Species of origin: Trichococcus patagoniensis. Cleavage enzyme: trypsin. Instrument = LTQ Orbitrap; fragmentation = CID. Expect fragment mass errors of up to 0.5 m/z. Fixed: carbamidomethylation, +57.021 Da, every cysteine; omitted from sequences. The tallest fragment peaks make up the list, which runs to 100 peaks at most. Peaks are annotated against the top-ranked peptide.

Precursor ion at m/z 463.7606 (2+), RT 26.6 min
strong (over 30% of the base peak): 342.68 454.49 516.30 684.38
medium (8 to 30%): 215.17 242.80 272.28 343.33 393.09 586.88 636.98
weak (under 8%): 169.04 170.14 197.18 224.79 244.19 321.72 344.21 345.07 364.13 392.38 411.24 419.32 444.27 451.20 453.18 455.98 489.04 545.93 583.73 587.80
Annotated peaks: 272.28 y2 +PR; 516.30 y4 +PF; 684.38 y6 +PA; 342.68 y6++; 393.09 b4-H2O; 215.17 a2; 454.49 precursor-H2O++
Top candidate: EIPAPFPR
Confidence in the match: 0.99
Monoisotopic mass: 925.5022 Da
Bonds covered: 3 of 7
Source protein: Aspartate--tRNA ligase (aspS, A0A2T5IKC0)
Taxon: Trichococcus patagoniensis
Order not shown by the fragments: E1-I2, P3-A4, P5-F6, P7-R8